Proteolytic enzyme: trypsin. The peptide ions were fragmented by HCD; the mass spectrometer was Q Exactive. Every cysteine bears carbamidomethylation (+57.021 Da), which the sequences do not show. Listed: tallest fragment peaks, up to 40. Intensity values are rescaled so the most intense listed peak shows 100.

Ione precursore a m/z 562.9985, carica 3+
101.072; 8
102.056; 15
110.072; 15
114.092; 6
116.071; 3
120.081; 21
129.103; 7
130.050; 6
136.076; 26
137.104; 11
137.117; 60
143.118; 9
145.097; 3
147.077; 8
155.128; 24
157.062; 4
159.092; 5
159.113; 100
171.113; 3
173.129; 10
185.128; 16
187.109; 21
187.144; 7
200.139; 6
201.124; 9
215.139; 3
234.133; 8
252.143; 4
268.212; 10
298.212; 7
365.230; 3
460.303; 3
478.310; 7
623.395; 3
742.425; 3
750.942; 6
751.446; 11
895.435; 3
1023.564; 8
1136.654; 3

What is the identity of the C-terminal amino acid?
Residue: lysine (K).

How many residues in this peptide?
15 residues long.

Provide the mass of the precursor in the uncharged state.
Neutral mass = 3 × (m/z − 1.00728) = 1685.974 Da.

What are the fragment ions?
{"155.128": "y1 +K[Label:13C(6)15N(2)]", "268.212": "y2 +L", "623.395": "y5 +QNI", "1023.564": "y9", "1136.654": "y10 +L", "750.942": "y13 2+ +LDK[Label:13C(6)15N(2)]", "187.109": "b2 +SV", "751.446": "b7", "137.117": "y1-H2O", "478.310": "y4-NH3", "742.425": "y13-NH3 2+", "159.113": "a2", "173.129": "int(LS-CO)", "201.124": "int(LS)", "252.143": "int(DK[Label:13C(6)15N(2)])", "365.230": "int(LDK[Label:13C(6)15N(2)])", "101.072": "imm Q"}

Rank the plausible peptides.
SVLDK[Label:13C(6)15N(2)]LSANQQNILK[Label:13C(6)15N(2)]
Reliability: 0.99